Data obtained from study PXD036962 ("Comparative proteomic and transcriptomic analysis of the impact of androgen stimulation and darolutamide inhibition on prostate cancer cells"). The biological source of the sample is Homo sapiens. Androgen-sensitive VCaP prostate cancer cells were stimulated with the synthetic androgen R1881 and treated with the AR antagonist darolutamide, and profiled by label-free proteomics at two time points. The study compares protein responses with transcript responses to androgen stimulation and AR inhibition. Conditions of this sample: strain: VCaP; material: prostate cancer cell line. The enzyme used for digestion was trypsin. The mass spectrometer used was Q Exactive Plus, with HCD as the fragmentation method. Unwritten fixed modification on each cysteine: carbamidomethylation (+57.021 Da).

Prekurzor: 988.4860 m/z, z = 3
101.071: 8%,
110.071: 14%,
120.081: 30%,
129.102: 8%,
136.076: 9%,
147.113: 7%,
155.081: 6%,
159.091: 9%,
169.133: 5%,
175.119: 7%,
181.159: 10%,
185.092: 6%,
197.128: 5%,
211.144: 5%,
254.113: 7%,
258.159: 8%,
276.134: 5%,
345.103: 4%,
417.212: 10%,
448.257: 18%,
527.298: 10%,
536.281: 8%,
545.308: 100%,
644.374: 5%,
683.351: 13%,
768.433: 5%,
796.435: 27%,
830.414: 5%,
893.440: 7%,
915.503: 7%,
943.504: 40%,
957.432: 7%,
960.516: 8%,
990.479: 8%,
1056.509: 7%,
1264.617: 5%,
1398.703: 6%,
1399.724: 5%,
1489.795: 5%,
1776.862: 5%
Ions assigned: y5 545.308, b8 943.504, immonium F 120.081, b7 796.435, y4 448.257, immonium H 110.071, b6 683.351, b5 536.281, y1-H2O 129.102, y1 147.113, a8 915.503, int(GP) 155.081, int(PS) 185.092, int(VP-CO) 169.133, y6 644.374, int(VP) 197.128
Peptide: HGDLLFLFPSSLAGPSSEM(ox)ETSVPPGFK
Reliability: probable
Calculated mass: 2962.4423 Da | Matched intensity: 65% | Bonds covered: 8 of 27 | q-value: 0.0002 | Order taken from the database: H1-L5, P9-S22, P25-F27